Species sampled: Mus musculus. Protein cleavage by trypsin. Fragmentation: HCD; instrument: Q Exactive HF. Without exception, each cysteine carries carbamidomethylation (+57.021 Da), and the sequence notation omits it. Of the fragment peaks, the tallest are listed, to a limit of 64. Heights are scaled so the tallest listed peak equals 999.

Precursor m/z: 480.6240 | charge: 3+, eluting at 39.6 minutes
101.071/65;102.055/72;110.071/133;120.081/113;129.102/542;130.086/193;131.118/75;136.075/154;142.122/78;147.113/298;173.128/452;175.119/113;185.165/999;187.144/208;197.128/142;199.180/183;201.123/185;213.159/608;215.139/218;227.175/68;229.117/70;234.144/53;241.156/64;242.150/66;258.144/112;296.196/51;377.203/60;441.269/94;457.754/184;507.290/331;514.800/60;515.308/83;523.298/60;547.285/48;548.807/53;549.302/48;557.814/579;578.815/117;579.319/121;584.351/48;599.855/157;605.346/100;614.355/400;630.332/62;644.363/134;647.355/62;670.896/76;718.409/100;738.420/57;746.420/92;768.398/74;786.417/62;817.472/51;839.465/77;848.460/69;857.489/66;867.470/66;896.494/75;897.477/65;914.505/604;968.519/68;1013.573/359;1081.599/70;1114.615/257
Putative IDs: {"VLITVGGRPGLTEK": "high, 99%"}
Mods: none; Formula: C64H114N18O19; Explained intensity: 74%; Cleavages seen: 9 of 13; Precursor neutral mass: 1438.850 Da; Residues whose order the peaks leave open: G7-R8, P9-L11, T12-E13
Assigned peaks:
m/z 102.055: immonium E
m/z 129.102: y1-H2O
m/z 130.086: y1-NH3
m/z 147.113: y1
m/z 173.128: internal TV-CO
m/z 185.165: a2
m/z 187.144: internal IT-CO
m/z 197.128: internal IT-H2O
m/z 199.180: internal LI-CO
m/z 201.123: internal TV
m/z 213.159: b2
m/z 215.139: internal IT
m/z 227.175: internal LI
m/z 258.144: y2-H2O
m/z 377.203: y3
m/z 457.754: y9^2+
m/z 507.290: y10^2+
m/z 548.807: y11-H2O^2+
m/z 549.302: y11-NH3^2+
m/z 557.814: y11^2+
m/z 605.346: y12-H2O^2+
m/z 614.355: y12^2+
m/z 644.363: y6
m/z 670.896: y13^2+
m/z 839.465: y8-H2O
m/z 857.489: y8
m/z 896.494: y9-H2O
m/z 897.477: y9-NH3
m/z 914.505: y9
m/z 1013.573: y10
m/z 1114.615: y11